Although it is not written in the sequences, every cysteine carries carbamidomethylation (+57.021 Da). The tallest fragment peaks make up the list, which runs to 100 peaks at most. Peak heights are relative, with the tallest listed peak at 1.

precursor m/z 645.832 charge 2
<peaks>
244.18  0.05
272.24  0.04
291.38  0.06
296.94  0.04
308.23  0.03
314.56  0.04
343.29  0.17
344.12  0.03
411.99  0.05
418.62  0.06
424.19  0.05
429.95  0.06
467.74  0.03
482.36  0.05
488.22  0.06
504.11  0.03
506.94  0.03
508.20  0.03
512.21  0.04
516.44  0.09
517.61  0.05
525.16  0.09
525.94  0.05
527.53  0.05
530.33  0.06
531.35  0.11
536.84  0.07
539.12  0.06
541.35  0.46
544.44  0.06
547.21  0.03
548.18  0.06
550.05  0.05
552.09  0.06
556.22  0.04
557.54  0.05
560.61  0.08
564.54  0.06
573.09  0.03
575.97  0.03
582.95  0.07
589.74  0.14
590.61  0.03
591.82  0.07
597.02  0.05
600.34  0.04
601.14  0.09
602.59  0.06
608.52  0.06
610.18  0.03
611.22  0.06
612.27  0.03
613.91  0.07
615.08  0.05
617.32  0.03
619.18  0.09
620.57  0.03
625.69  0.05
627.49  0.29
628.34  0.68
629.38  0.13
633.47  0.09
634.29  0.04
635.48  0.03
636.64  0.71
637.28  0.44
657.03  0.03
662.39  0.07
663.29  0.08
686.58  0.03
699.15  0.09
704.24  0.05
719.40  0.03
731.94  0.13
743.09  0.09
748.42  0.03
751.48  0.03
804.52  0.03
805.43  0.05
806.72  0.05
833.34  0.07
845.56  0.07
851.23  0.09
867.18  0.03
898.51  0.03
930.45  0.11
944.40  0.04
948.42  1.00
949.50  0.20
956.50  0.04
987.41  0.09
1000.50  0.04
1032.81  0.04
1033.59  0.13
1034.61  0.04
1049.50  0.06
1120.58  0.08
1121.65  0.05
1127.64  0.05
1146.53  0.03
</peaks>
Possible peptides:
1) AVATPTSASVDGSK [confident]
Elemental formula: C53H91N15O22
Monoisotopic mass: 1289.6463 Da
Bonds covered: 8 of 13
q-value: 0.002
Protein: phosphopyruvate hydratase (KP509_08G051400, A0A8T2UCE3)
Observed mass: 1289.649 Da
Cleavage: one end was not made by the enzyme
Residues whose order the peaks leave open: A1-V2, S9-D11, G12-K14
Matched peaks: b4+ at 343.29; y5-NH3+ at 488.22; y11-H2O++ at 516.44; y11++ at 525.16; b6+ at 541.35; b7+ at 628.34; b7+ iso1 at 629.38; p-H2O++ at 636.64; y7+ at 663.29; b8+ at 699.15; y9-H2O+ at 833.34; y9+ at 851.23; y10-H2O+ at 930.45; y10+ at 948.42; y10+ iso1 at 949.50; b11+ at 1000.50; y11+ at 1049.50; y12+ at 1120.58; y12+ iso1 at 1121.65

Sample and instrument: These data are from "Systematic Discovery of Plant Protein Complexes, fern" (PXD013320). The sample under study is from Ceratopteris richardii. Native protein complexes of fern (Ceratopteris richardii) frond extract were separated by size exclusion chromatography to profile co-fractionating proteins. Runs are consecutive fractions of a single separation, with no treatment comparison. Experimental condition: run type: fraction series; material: frond extract; extract: native extract, size exclusion chromatography. Proteolytic enzyme: trypsin. The peptides were measured on Orbitrap Fusion. Expect fragment mass errors of up to 0.5 m/z.